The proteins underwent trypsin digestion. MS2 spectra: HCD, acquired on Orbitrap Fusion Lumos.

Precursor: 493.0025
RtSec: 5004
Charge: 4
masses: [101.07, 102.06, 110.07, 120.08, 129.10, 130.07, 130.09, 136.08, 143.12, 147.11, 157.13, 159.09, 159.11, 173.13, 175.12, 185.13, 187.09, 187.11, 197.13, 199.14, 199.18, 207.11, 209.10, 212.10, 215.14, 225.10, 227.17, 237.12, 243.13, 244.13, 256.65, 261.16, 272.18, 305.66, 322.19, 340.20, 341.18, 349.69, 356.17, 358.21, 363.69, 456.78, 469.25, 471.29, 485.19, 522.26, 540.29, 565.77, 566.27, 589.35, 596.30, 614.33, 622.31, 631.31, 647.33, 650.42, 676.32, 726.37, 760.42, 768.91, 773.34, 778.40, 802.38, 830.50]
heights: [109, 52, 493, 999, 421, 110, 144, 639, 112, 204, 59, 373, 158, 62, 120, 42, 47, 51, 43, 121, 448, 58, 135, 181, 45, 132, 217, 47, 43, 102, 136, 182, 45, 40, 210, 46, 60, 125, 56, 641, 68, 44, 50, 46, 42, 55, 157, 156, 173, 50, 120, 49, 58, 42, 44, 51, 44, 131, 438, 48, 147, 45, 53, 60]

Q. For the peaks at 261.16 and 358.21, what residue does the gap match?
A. The gap is 97.05, which matches proline (P), residue mass 97.05.

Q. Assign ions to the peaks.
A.
m/z 147.11: y1 +K
m/z 261.16: y2 +N
m/z 358.21: y3 +P
m/z 471.29: y4 +L
m/z 778.40: y6 +C[Carbamidomethyl]F
m/z 522.26: y8²⁺ +HQ
m/z 565.77: y9²⁺ +S
m/z 622.31: y10²⁺ +I
m/z 185.13: b2 +LA
m/z 322.19: b3 +H
m/z 469.25: b4 +F
m/z 540.29: b5 +A
m/z 726.37: b6 +W
m/z 363.69: b6²⁺
m/z 596.30: b10²⁺
m/z 676.32: b11²⁺ +C[Carbamidomethyl]
m/z 129.10: y1-H2O
m/z 130.09: y1-NH3
m/z 244.13: y2-NH3
m/z 340.20: y3-H2O
m/z 341.18: y3-NH3
m/z 157.13: a2
m/z 209.10: int AH
m/z 212.10: int PN
m/z 225.10: int SH
m/z 356.17: int AHF
m/z 101.07: imm Q
m/z 110.07: imm H
m/z 120.08: imm F
m/z 159.09: imm W
m/z 566.27: y9²⁺+i

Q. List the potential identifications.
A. LAHFAWISHQC[Carbamidomethyl]FLPNK
ID confidence: 0.99